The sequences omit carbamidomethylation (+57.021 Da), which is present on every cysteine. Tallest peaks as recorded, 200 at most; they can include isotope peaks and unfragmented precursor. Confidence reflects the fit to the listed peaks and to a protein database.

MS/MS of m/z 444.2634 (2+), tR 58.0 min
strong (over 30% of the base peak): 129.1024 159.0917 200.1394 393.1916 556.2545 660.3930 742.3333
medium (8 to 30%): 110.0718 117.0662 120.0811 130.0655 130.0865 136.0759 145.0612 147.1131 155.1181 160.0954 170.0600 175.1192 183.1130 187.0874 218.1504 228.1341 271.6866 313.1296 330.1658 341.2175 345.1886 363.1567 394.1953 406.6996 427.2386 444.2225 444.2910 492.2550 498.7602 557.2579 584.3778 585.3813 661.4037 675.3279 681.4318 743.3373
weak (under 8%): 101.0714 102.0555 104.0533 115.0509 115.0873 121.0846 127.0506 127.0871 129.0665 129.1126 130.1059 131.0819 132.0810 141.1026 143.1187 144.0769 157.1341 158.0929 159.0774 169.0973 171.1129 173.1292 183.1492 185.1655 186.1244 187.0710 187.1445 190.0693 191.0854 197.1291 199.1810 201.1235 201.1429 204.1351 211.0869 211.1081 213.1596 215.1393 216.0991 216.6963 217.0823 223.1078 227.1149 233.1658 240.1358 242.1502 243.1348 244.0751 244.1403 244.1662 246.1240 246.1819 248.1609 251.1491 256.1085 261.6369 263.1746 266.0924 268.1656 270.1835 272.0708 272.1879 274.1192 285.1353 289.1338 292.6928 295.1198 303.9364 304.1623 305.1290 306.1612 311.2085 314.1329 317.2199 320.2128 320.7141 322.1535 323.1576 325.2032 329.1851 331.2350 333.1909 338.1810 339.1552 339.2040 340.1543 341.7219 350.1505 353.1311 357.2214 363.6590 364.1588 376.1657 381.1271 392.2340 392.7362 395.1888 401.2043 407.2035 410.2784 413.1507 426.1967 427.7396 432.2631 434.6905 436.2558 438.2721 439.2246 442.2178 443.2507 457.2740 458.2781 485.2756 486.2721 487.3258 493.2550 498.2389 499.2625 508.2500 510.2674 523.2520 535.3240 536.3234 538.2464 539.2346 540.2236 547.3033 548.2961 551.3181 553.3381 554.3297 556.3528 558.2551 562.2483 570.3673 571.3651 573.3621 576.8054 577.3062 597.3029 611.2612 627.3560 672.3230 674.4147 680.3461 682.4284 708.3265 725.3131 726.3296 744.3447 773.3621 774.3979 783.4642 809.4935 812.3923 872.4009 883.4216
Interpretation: NISEIIAK
Match confidence: tentative
Annotation:
| m/z | ion |
|---|---|
| 102.0555 | immonium E |
| 129.1024 | y1-H2O |
| 130.0865 | y1-NH3 |
| 147.1131 | y1 |
| 200.1394 | a2 |
| 201.1235 | y2-NH3 |
| 201.1429 | a2 iso1 |
| 211.1081 | b2-NH3 |
| 218.1504 | y2 |
| 228.1341 | b2 |
| 331.2350 | y3 |
| 426.1967 | b4-H2O |
| 573.3621 | y5 |
| 660.3930 | y6 |

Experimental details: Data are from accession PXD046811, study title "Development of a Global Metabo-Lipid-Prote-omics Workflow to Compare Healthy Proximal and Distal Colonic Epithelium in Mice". The sample analysed here came from Mus musculus. Recorded for this sample: genotype: wild type; health: healthy. Protein digestion was performed with trypsin. The instrument was Q Exactive HF-X, and the fragmentation method was HCD.